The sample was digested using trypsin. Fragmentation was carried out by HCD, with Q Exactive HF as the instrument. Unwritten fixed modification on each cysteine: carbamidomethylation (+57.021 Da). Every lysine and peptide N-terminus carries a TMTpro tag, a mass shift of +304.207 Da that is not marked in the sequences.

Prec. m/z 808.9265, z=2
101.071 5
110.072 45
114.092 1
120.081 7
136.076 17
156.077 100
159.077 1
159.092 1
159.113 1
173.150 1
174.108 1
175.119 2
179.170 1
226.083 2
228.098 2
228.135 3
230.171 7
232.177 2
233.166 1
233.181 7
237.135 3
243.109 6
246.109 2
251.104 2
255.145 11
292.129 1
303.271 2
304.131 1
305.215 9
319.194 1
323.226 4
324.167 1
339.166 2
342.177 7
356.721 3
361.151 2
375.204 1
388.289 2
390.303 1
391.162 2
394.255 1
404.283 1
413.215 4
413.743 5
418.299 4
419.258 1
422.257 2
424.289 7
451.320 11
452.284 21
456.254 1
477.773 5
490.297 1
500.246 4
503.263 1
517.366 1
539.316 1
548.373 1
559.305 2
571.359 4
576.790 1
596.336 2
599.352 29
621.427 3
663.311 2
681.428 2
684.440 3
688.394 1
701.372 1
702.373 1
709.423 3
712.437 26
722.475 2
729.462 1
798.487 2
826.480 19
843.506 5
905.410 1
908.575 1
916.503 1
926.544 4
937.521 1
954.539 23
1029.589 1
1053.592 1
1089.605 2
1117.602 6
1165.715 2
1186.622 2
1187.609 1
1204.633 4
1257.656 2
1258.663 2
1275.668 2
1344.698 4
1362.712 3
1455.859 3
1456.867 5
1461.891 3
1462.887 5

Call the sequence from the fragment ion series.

The precursor, m/z 808.9265 with charge state 2+, has neutral mass 1615.838 Da.

The y series goes from the C-terminus, and its starting value is water plus a proton (19.018):
y1 156.077: +137.059 = H
y2 255.145: +99.068 = V
y3 342.177: +87.032 = S
y4 413.215: +71.038 = A
y5 500.246: +87.031 = S
y6 663.311: +163.065 = Y
y8 905.410: +242.099 = perhaps N + Q (order unknown)
Remainder from the last y ion to MH+: 711.44 = a gap that this step does not resolve

The b ladder begins at 1.007 (a proton) and is read from the N-terminus:
b1 452.284: +451.277 = F with the terminal +304.21
b2 599.352: +147.068 = F
b3 712.437: +113.085 = L/I
b4 826.480: +114.043 = N
b5 954.539: +128.059 = Q
b6 1117.602: +163.063 = Y
b7 1204.633: +87.031 = S
b8 1275.668: +71.035 = A
b9 1362.712: +87.044 = S
Taking water and the last b ion from MH+ leaves 236.12 = perhaps H + V (order unknown)

Record: peptide FFLNQYSASVH, matched; mass 1615.832 Da, calculated. The steps do not tell L from I, so the letters chosen there are not shown by the ladders.

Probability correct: 99%
Peak assignments:
101.071 Q immonium
110.072 H immonium
120.081 F immonium
136.076 Y immonium
156.077 y1
159.077 internal SA
228.098 internal SAS-H2O
228.135 internal LN
237.135 y2-H2O
243.109 internal NQ
246.109 internal SAS
251.104 internal YS
255.145 y2
292.129 internal QY
305.215 intact tag
324.167 y3-H2O
342.177 y3
375.204 internal FLN
413.215 y4
424.289 a1
452.284 b1
500.246 y5
503.263 internal FLNQ
571.359 a2
599.352 b2
663.311 y6
684.440 a3
712.437 b3
798.487 a4
826.480 b4
905.410 y8
926.544 a5
954.539 b5
1089.605 a6
1117.602 b6
1186.622 b7-H2O
1187.609 b7-NH3
1204.633 b7
1257.656 b8-H2O
1258.663 b8-H2O isotope
1275.668 b8
1344.698 b9-H2O
1362.712 b9